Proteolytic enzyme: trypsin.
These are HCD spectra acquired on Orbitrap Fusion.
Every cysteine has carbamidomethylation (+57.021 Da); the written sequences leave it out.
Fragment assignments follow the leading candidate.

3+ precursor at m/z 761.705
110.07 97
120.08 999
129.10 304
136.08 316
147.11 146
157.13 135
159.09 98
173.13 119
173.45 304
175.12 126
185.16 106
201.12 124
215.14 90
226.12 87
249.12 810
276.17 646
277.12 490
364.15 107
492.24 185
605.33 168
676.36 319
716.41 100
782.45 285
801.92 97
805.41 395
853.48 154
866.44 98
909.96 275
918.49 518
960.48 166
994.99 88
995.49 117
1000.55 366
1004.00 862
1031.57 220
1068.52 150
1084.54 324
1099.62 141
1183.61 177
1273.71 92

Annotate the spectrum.
120.08 [imm. F] | 175.12 [y1] | 215.14 [internal IT] | 249.12 [a2] | 276.17 [y2] | 277.12 [b2] | 364.15 [b3] | 492.24 [y4] | 605.33 [y5] | 676.36 [y6] | 801.92 [y14++] | 805.41 [y7] | 866.44 [y15++] | 909.96 [y16++] | 918.49 [y8] | 960.48 [y17++] | 994.99 [y18-H2O++] | 995.49 [y18-NH3++] | 1004.00 [y18++] | 1031.57 [y9] | 1068.52 [y19++] | 1273.71 [y11]

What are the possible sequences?
FESTSEDDVNKILEAITDTR (prob. 99%)

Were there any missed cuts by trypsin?
1, located after K11.

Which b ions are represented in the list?
b2 and b3.